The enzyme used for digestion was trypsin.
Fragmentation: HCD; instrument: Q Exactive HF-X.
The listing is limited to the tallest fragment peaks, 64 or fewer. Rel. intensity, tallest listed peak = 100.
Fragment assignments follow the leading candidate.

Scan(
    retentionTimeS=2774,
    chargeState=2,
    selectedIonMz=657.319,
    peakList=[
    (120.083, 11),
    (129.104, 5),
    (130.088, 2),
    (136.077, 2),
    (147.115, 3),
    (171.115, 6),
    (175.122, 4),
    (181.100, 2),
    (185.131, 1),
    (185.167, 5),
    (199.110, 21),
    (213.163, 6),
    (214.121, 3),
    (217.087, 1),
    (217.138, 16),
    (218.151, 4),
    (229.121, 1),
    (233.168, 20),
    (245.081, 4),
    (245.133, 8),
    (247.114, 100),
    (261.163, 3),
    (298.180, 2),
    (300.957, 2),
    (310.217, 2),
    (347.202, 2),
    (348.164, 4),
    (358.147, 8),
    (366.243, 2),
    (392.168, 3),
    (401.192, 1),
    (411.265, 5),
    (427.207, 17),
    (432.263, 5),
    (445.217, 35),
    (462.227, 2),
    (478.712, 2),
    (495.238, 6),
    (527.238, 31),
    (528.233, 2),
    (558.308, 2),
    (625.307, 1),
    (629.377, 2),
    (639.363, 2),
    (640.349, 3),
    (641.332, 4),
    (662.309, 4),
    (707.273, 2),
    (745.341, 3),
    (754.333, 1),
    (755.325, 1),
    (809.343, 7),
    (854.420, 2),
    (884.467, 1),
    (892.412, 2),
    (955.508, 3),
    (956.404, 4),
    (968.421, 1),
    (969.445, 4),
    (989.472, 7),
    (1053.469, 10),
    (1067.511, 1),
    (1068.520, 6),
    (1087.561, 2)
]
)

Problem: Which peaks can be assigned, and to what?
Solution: 147.115 y1+ +K | 218.151 y2+ +A | 347.202 y3+ +E | 462.227 y4+ +D | 662.309 y6+ +AE | 809.343 y7+ +M(ox) | 956.404 y8+ +F | 478.712 y8++ | 1053.469 y9+ +P | 527.238 y9++ | 261.163 b2+ +FI | 129.104 y1-H2O+ | 130.088 y1-NH3+ | 745.341 y7-CH4SO+ | 892.412 y8-CH4SO+ | 989.472 y9-CH4SO+ | 495.238 y9-CH4SO++ | 233.168 a2+ | 392.168 int PFM(ox) | 120.083 immonium F

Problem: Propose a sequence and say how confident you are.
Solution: FIPFM(ox)AEDEAK
Confidence: firm

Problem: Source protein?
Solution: Pur operon repressor (purR, A0AB35G263, Leuconostoc gelidum), residues 71 to 81; the same sequence is also encoded elsewhere (other genes: 1).

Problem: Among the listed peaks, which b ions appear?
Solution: b2.

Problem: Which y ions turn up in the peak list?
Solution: y1, y2, y3, y4, y6, y7, y8 and y9.

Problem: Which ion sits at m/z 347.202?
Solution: m/z 347.202 is labelled y3+, which refers to the last 3 residues (EAK), charge 1+.